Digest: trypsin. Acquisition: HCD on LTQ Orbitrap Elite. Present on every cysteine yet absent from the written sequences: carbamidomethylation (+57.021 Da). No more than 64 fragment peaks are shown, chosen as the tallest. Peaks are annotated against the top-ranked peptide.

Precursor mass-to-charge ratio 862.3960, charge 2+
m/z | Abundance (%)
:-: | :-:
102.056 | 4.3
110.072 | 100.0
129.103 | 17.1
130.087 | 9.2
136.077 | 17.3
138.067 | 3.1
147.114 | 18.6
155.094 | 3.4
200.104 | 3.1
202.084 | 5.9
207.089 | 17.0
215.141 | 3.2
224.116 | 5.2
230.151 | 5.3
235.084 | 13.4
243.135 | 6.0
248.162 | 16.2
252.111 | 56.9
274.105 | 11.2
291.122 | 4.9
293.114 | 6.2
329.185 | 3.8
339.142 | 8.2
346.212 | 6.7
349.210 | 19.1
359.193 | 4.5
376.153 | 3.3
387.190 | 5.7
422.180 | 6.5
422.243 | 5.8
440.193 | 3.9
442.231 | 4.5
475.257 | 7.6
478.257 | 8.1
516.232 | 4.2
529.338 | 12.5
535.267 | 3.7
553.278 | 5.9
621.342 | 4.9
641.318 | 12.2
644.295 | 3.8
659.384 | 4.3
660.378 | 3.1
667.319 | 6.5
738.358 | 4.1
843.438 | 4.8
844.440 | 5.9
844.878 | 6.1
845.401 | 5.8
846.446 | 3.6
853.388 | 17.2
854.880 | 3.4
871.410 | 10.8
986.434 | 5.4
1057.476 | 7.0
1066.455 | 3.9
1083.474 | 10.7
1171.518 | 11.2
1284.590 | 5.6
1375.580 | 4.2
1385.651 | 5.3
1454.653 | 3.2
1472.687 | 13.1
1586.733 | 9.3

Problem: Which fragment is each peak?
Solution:
- y1, 147.11
- y2, 248.16
- y3, 349.21
- y4, 478.26
- y5, 641.32
- y7, 871.41
- y8, 986.43
- y9, 1057.48
- y10, 1171.52
- y12, 1385.65
- y13, 1472.69
- y14, 1586.73
- b2, 252.11
- b3, 339.14
- b4, 440.19
- b5, 553.28
- b6, 667.32
- b7, 738.36
- b8, 853.39
- b10, 1083.47
- b12, 1375.58
- y1-H2O, 129.10
- y1-NH3, 130.09
- y2-H2O, 230.15
- b2-NH3, 235.08
- b4-H2O, 422.18
- b5-H2O, 535.27
- b10-NH3, 1066.46
- a2, 224.12
- int NS, 202.08
- int TL, 215.14
- int EY, 293.11
- int TLN, 329.19
- Imm-E, 102.06
- Imm-H, 110.07
- Imm-Y, 136.08

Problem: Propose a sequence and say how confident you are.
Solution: HNSTLNADTEYETTK (prob. 99%)